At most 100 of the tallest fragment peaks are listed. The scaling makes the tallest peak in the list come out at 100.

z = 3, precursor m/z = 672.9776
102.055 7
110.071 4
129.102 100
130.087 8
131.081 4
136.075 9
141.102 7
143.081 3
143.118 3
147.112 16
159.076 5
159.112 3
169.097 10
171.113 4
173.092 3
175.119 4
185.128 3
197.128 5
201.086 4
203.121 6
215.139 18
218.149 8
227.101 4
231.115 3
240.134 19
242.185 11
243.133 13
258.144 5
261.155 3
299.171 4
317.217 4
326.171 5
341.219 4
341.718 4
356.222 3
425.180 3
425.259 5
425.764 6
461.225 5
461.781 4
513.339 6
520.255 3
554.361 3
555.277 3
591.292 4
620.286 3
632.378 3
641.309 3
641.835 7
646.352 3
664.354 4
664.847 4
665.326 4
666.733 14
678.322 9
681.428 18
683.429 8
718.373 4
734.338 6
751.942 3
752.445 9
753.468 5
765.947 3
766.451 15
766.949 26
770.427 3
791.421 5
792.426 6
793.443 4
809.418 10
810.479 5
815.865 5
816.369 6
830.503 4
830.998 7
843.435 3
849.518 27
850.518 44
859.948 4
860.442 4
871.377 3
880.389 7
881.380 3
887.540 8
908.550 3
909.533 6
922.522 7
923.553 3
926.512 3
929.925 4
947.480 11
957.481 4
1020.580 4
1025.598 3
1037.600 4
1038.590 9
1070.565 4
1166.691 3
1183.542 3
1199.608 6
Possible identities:
#1 ASVEYHFFDDKSAGMAGGK (near certain)
Mods: none
Formula: C89H129N23O29S
Monoisotopic mass: 2015.9047 Da
Mass error: +3.1 ppm
Share of listed intensity explained: 32%
Bond coverage: 11 of 18
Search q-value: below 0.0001
Order taken from the database: A1-S2, H6-F7, F8-D9, D10-K11, G14-A16
Ion assignments: 102.055 = imm(E), 110.071 = imm(H), 129.102 = y1-H2O, 130.087 = y1-NH3, 131.081 = y3++, 136.075 = imm(Y), 147.112 = y1, 159.076 = b2, 240.134 = b3-H2O, 258.144 = b3, 261.155 = y3, 461.225 = y10++, 520.255 = y6, 591.292 = y7, 620.286 = y17+++, 678.322 = y8, 734.338 = y14++, 815.865 = y15++, 816.369 = b7-H2O, 871.377 = y16-H2O++, 880.389 = y16++, 929.925 = y17++, 1183.542 = y12
Probably mixed in: EILKPEVVEKPAPAPVVAK, charge 3, m/z 672.07; its peaks: 218.149 = y2, 243.133 = b2, 317.217 = y3, 513.339 = y5, 681.428 = y7, 849.518 = y9, 908.550 = b8

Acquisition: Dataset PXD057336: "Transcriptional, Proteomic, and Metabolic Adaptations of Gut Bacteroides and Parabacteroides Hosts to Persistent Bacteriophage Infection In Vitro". Digested with trypsin. Run on Orbitrap Exploris 480, fragmented with HCD.